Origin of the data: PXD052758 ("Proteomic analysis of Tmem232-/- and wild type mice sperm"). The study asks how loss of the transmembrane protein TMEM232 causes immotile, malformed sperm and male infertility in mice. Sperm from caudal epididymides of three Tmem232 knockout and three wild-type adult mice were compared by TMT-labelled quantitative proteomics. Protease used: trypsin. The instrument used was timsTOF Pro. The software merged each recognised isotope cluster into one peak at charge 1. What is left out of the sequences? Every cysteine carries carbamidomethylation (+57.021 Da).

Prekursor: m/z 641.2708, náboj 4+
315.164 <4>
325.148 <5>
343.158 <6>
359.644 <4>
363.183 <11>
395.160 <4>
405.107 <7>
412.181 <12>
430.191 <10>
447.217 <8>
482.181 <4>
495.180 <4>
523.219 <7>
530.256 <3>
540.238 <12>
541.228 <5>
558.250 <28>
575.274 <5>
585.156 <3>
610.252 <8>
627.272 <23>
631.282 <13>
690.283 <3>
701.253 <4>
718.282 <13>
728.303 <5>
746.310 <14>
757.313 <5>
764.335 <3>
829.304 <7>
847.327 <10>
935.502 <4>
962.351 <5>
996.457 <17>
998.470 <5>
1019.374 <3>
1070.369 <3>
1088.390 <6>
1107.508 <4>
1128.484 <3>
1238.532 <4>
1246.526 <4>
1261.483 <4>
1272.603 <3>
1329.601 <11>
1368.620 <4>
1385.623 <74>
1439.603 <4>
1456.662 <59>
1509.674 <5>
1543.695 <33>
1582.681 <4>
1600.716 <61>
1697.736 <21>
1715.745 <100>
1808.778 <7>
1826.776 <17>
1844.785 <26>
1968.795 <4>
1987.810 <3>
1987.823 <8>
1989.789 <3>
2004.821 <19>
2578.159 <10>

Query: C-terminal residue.
Lysine, K.

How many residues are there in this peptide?
Length: 24 residues.

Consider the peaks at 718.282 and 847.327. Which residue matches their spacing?
Gap 129.045: glutamate (E), residue mass 129.043.

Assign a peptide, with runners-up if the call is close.
PSGTSQCEDGSAGGFQHLDMHSEK (0.99)

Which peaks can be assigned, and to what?
- y16+, 1715.745
- y12+, 1385.623
- y15+, 1600.716
- y13+, 1456.662
- y14+, 1543.695
- b6+, 558.250
- y17+, 1844.785
- y16-H2O+, 1697.736
- y18+, 2004.821
- y8+, 996.457
- y17-H2O+, 1826.776
- y6+, 746.310
- y5+, 631.282
- b7+, 718.282
- b5-H2O+, 412.181
- b6-H2O+, 540.238
- y3+, 363.183
- b8+, 847.327
- b5+, 430.191
- b8-H2O+, 829.304
- internal-CED, 405.107
- b4+, 343.158
- b11-H2O+, 1088.390
- b6-NH3+, 541.228
- b9+, 962.351
- b4-H2O+, 325.148
- y6-H2O+, 728.303
- b7-NH3+, 701.253
- a4+, 315.164
- a6+, 530.256
- b10+, 1019.374
- a7+, 690.283

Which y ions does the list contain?
y3, y5, y6, y8, y12, y13, y14, y15, y16, y17 and y18.

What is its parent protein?
Cystathionine beta-synthase (Cbs, Q91WT9), residues 2 to 25.

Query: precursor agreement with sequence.
The error is -0.2 ppm, given a calculated m/z of 641.2710.